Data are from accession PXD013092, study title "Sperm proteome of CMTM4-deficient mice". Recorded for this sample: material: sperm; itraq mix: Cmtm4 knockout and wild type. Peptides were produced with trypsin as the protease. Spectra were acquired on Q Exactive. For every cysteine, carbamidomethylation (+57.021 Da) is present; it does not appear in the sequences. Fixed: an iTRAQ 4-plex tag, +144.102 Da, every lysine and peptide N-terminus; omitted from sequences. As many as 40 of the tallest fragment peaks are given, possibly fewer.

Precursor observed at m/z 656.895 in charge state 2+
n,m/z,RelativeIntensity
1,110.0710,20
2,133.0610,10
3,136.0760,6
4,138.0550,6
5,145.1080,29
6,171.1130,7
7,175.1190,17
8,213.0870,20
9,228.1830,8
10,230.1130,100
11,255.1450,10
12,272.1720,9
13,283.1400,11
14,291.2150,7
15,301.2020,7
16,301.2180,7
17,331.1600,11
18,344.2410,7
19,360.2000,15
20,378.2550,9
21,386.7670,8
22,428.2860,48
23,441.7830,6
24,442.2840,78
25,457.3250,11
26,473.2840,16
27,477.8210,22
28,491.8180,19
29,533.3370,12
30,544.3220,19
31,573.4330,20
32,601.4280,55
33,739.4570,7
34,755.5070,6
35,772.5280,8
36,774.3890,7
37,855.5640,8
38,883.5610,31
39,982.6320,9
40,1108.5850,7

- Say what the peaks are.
  133.0610,y1 +N
230.1130,y2 +P
331.1600,y3 +T
601.4280,b3 +LAK
755.5070,b5 +PG
378.2550,b5 2+
883.5610,b6 +Q
442.2840,b6 2+
982.6320,b7 +V
491.8180,b7 2+
213.0870,y2-NH3
533.3370,b8-H2O 2+
573.4330,a3
855.5640,a6
283.1400,PGQ internal
344.2410,AK internal
145.1080,cleaved tag

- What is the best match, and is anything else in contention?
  {"LAKPGQVTPN": "near certain"}

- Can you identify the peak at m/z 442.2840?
  The peak at m/z 442.2840 is b6 2+: the first 6 residues (LAKPGQ), charge 2+.

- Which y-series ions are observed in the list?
  y1, y2 and y3.

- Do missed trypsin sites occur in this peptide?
  Zero.